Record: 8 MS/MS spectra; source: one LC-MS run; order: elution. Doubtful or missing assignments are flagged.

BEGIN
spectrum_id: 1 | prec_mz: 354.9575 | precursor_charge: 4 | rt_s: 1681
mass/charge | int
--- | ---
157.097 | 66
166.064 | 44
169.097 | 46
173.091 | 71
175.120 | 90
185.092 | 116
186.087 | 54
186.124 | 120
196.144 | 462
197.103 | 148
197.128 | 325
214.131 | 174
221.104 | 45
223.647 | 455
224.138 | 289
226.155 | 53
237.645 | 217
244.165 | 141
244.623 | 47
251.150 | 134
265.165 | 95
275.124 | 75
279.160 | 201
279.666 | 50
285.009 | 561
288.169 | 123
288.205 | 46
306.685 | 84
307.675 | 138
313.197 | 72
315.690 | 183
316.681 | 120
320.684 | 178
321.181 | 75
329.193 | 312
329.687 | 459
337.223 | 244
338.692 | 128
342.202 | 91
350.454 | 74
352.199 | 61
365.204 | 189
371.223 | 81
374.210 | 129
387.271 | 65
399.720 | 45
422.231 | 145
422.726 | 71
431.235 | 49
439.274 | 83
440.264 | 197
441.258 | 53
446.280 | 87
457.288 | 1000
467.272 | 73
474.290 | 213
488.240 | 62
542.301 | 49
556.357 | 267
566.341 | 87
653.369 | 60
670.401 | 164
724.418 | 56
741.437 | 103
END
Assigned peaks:
int VG	157.10
int TA	173.09
int T[-18.0106]T	185.09
int AN	186.09
y5+++	186.12
int GR	214.13
int HT[-18.0106]	221.10
y6+++	224.14
y2-H2O	226.16
b4-H2O++	237.65
y2	244.17
int LH	251.15
b5-H2O++	279.16
b5++	288.17
int VGR	313.20
b6-H2O++	329.69
b3-H2O	337.22
b6++	338.69
precursor-H2O++++	350.45
b7-H2O++	365.20
y7++	371.22
b7++	374.21
b8-H2O++	422.23
b8++	431.24
y4-H2O	439.27
y4-NH3	440.26
y4	457.29
y5	556.36
y6-NH3	653.37
y6	670.40
y7	741.44
Match: QILHT[-18.0106]TANVGRPK (uncertain); or QILHTT[-18.0106]ANVGRPK (outside chance)
Same sequence; the site is what is uncertain.
Precursor neutral mass: 1415.801 Da

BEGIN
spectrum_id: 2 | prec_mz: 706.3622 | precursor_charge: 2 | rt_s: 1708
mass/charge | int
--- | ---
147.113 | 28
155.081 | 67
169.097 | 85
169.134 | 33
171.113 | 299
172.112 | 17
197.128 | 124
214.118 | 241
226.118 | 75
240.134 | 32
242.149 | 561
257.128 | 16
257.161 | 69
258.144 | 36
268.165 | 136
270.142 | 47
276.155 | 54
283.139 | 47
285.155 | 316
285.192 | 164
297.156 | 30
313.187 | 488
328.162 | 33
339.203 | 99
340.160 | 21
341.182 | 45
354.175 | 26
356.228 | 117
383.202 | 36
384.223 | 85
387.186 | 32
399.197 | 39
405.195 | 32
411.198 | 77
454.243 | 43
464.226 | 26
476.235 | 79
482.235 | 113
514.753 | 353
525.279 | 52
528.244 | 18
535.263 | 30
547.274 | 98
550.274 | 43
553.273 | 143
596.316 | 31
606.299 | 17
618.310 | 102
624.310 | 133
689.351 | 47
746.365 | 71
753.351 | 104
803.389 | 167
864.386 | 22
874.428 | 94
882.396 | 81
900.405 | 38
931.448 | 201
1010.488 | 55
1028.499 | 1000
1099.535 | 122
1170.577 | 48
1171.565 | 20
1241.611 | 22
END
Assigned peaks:
y1	147.11
int PG	155.08
int AP	169.10
b2	171.11
int AAA	214.12
int APG	226.12
int AAP	240.13
b3	242.15
y2-H2O	258.14
y2	276.16
int PGAG	283.14
int AAAA	285.16
a4	285.19
int AAPG	297.16
b4	313.19
int PGAGG	340.16
a5	356.23
b5	384.22
y3-H2O	387.19
y3	405.20
int PGAGGA	411.20
y4	476.24
y12++	514.75
y5	547.27
y13++	550.27
y6	618.31
y7	689.35
y8	746.37
y9	803.39
y10	874.43
y11	931.45
y12-H2O	1010.49
y12	1028.50
y13	1099.54
y14	1170.58
y15	1241.61
Match: AVAAAPGAGGAAAAEEK (secure)
PTMs: none; Chemical formula: C59H98N18O22; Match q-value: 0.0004; Precursor neutral mass: 1410.710 Da

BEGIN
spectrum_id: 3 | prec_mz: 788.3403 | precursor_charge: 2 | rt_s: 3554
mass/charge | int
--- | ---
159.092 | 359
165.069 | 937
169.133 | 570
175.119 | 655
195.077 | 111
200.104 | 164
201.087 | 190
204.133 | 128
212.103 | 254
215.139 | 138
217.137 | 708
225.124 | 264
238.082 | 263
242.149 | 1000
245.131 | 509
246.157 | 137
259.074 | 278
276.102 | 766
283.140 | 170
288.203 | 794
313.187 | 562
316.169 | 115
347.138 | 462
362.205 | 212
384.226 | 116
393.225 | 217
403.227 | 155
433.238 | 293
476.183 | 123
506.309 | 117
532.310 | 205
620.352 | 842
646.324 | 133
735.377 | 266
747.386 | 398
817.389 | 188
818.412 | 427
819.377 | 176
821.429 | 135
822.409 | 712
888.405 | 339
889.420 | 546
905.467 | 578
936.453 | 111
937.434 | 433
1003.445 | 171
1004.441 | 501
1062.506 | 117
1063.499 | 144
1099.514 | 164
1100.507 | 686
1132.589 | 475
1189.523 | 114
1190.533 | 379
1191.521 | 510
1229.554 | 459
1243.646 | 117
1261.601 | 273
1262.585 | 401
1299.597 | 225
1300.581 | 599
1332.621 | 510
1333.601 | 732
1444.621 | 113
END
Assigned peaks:
y1	175.12
b2-CH4SO	212.10
y2	246.16
b2-NH3	259.07
b2	276.10
b3-CH4SO	283.14
b3	347.14
y3	393.23
b4	476.18
y4	506.31
y5	620.35
y6	735.38
y7	822.41
y8	937.43
y9	1100.51
y10	1229.55
y11	1300.58
Match: M[+15.9949]QAEYDSN[+0.9840]NIFAR (probable)
PTMs: oxidation on M1 and deamidation on N8; Chemical formula: C66H98N18O25S; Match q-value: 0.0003; Precursor neutral mass: 1574.666 Da

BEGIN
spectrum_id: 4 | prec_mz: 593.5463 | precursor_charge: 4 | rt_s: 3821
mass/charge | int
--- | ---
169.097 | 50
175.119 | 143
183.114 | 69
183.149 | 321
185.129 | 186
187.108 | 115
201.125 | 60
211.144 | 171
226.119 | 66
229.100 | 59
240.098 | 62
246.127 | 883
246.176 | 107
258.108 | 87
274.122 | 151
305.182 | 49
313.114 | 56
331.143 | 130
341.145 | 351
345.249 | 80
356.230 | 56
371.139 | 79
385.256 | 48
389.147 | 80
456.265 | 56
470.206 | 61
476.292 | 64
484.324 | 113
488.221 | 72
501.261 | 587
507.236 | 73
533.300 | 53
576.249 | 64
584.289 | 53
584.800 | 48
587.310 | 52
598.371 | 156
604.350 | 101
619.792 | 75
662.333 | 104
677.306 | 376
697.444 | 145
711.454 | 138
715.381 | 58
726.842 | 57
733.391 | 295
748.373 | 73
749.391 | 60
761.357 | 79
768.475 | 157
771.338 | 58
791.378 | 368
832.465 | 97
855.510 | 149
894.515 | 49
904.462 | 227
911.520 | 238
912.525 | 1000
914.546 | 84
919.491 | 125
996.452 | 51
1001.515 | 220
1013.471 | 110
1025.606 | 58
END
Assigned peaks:
int PGA	226.12
int PGAD	341.15
y3	345.25
int EQM-H2O	371.14
int EQM	389.15
y4	476.29
int VEQM	488.22
b8++	507.24
y5	604.35
b11++	619.79
b12++	677.31
y6-H2O	715.38
b13++	726.84
y6	733.39
b14-H2O++	761.36
b6	771.34
y7	832.47
y8	919.49
b8-NH3	996.45
b8	1013.47
Match: K[+57.0215]SGYYDKNPGADVSVEQMVVK (uncertain); or KSGYYDK[+57.0215]NPGADVSVEQMVVK (outside chance); or [+57.0215]-KSGYYDKNPGADVSVEQMVVK (outside chance)
Same sequence; the site is what is uncertain.
Precursor neutral mass: 2370.156 Da

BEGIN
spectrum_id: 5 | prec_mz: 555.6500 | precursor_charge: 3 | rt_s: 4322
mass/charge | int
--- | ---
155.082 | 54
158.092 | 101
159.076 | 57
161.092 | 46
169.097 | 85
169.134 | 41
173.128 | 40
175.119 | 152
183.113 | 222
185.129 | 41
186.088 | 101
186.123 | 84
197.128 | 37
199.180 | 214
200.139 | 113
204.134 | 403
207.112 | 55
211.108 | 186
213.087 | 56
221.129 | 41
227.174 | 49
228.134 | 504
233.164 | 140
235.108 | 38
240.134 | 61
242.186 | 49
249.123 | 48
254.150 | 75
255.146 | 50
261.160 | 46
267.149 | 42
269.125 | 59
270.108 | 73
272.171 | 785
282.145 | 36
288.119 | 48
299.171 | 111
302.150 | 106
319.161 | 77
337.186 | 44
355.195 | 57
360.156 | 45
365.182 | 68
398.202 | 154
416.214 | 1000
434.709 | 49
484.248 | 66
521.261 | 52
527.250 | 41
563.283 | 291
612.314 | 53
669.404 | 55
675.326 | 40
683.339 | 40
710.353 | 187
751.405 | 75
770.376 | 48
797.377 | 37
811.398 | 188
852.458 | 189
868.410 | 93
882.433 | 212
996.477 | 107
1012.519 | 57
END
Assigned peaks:
y1-NH3	158.09
y1	175.12
a2	199.18
b2	227.17
y2-NH3	255.15
y2	272.17
y4	484.25
y5	612.31
y6	683.34
y7	770.38
y9	1012.52
Match: LLGLAK[+57.0215]EISAQPDPR (uncertain); or [+57.0215]-LLGLAKEISAQPDPR (outside chance)
Same sequence; the site is what is uncertain.
Precursor neutral mass: 1663.928 Da

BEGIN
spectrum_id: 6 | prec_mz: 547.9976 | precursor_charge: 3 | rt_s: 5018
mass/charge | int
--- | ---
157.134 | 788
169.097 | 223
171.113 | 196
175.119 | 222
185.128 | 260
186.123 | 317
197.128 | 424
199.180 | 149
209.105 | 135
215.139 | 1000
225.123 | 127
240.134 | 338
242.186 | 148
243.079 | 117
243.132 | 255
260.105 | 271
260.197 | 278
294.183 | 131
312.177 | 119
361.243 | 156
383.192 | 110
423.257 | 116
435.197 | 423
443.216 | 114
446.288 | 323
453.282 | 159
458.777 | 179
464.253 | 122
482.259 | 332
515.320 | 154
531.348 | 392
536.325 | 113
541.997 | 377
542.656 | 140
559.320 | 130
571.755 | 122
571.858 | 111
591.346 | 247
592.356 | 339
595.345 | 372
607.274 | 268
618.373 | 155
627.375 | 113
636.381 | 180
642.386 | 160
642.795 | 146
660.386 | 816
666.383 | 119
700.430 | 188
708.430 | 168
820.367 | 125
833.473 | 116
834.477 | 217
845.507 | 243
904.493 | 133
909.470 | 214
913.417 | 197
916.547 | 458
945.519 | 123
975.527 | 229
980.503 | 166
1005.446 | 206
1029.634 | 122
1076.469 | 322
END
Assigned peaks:
int LA-CO	157.13
int GL	171.11
int LA	185.13
a2	215.14
b2-H2O	225.12
y2-H2O	242.19
b2	243.13
y2	260.20
y3	361.24
y7++	423.26
y8++	458.78
b4-H2O	482.26
y9++	515.32
y5	531.35
precursor-H2O+++	542.00
y10++	571.86
b5-H2O	595.35
y11-H2O++	627.38
y11++	636.38
y6-H2O	642.39
y6	660.39
y12++	700.43
b6-H2O	708.43
y7	845.51
y8	916.55
y9	1029.63
Match: ELKELLAK[+57.0215]EGLTLK (probable)
PTMs: carbamidomethylation on K8; Chemical formula: C74H132N18O23; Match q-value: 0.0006; Precursor neutral mass: 1640.971 Da

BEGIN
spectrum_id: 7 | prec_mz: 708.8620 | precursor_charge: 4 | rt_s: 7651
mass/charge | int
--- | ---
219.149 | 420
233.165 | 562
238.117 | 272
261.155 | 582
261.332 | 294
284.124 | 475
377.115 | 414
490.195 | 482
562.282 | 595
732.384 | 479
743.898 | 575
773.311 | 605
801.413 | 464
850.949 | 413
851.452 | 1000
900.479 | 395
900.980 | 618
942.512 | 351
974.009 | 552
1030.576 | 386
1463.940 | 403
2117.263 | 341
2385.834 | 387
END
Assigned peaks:
y2	261.16
int PDA	284.12
b4	377.12
b5	490.20
y5	562.28
y7	732.38
y13++	743.90
b8	773.31
y14++	801.41
y15++	850.95
y16++	900.48
y16++ isotope	900.98
y17++	974.01
y9	1030.58
Match: DM[+15.9949]GGIPDAIFVVDVGYHK[+57.0215]IAVTEANK (outside chance); or DM[+15.9949]GGIPDAIFVVDVGYH[+57.0215]KIAVTEANK (outside chance)
Same sequence; the site is what is uncertain.
Precursor neutral mass: 2831.419 Da

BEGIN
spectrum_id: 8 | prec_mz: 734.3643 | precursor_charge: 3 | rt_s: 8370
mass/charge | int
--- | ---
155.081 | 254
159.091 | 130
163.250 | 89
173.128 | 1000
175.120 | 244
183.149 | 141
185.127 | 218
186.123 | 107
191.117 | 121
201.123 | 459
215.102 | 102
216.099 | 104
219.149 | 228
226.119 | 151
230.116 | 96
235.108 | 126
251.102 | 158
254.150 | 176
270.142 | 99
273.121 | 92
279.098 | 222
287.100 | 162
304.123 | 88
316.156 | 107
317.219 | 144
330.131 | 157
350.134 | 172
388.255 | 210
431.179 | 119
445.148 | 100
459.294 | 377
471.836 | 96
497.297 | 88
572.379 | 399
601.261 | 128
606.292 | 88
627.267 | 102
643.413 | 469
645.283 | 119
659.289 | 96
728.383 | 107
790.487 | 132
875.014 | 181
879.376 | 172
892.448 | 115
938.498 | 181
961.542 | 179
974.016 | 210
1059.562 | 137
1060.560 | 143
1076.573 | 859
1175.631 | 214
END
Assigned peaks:
a2	173.13
int AL	185.13
b2	201.12
int DV	215.10
int YA	235.11
int DY-CO	251.10
int DY	279.10
int N[+0.9840]GN	287.10
b3	316.16
y3	317.22
int DDV	330.13
int DYA	350.13
y4	388.26
b4	431.18
y5	459.29
y6	572.38
b6-H2O	627.27
y7	643.41
b6	645.28
y8	790.49
b8	879.38
y10	961.54
y11-NH3	1059.56
y11-NH3 isotope	1060.56
y11	1076.57
y12	1175.63
Match: SLDDVDYAFVN[+0.9840]GNFALAAGLK (probable)
PTMs: deamidation on N11; Chemical formula: C100H149N23O33; Precursor neutral mass: 2200.071 Da

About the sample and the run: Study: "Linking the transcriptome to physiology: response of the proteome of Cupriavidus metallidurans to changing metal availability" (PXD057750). Species: Cupriavidus metallidurans CH34. The sample: medium: Tris-buffered mineral salt medium with sodium gluconate. The sample was digested using trypsin. The spectra come from Orbitrap Exploris 480, and fragmentation was by HCD.